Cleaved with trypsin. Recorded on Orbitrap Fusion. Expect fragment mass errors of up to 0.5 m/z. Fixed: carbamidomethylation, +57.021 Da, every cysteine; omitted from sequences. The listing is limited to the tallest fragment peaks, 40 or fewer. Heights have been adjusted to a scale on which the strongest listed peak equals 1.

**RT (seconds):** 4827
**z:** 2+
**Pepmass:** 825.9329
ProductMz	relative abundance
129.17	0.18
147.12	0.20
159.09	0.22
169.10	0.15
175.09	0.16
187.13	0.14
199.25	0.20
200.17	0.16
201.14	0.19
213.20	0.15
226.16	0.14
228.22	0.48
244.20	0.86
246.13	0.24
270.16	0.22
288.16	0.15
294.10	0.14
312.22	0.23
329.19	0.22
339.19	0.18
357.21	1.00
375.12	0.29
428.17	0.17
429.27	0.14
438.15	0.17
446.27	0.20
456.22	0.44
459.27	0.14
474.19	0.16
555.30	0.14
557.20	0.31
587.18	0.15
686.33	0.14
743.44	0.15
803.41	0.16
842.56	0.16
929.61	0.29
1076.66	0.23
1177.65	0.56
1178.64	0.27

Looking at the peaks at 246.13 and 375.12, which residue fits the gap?
The gap equals 128.99 and corresponds to glutamate (E), which has a residue mass of 129.04.

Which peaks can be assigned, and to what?
129.17: y1-H2O, 147.12: y1, 226.16: y2-H2O, 228.22: b3-H2O, 244.20: y2, 246.13: b3, 339.19: y3-H2O, 357.21: y3, 375.12: b4, 446.27: a5, 456.22: y4 or b5-H2O, 474.19: b5, 557.20: b6-H2O or y5, 743.44: y7, 842.56: y8, 929.61: y9, 1076.66: y10, 1177.65: y11, 1178.64: y11 iso1

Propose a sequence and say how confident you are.
SGTEVTFSVADTVLPK [99%]